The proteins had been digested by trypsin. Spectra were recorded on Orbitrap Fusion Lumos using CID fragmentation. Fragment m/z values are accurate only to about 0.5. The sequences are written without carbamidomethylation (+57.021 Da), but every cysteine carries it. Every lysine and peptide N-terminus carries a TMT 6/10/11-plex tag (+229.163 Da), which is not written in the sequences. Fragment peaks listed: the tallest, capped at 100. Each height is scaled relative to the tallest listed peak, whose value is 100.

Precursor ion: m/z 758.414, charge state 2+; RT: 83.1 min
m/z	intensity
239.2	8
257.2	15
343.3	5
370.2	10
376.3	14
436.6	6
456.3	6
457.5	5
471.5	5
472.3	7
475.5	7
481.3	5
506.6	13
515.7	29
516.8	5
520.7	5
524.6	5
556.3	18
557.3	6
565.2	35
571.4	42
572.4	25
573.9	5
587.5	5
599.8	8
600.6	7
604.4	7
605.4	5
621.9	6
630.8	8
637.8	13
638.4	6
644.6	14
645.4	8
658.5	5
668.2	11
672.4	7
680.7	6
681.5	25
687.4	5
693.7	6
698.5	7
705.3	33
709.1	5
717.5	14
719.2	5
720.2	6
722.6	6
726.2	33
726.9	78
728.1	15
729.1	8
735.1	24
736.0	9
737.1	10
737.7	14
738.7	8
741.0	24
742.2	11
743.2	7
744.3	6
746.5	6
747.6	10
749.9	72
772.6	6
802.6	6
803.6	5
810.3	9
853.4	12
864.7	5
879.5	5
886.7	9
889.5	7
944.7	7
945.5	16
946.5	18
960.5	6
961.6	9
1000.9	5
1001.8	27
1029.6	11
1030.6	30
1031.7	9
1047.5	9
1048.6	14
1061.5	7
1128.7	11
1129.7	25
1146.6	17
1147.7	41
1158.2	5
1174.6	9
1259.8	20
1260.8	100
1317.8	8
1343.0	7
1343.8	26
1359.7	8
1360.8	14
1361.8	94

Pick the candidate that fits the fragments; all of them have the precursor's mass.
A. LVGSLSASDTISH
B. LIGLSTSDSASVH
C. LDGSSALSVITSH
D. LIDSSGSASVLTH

The answer is LIDSSGSASVLTH, option D. Matches among the b and y ions: 6 for A, 6 for B, 8 for C and 16 for D.

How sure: secure
Peaks accounted for: 239.2 is y2-H2O, 257.2 is y2, 343.3 is b1, 370.2 is y3, 456.3 is b2, 556.3 is y5, 557.3 is y5 isotope, 571.4 is b3, 587.5 is y12++, 658.5 is b4, 717.5 is a5, 802.6 is b6, 889.5 is b7, 945.5 is y10, 960.5 is b8, 1029.6 is b9-H2O, 1047.5 is b9, 1128.7 is b10-H2O, 1146.6 is b10, 1259.8 is b11, 1360.8 is b12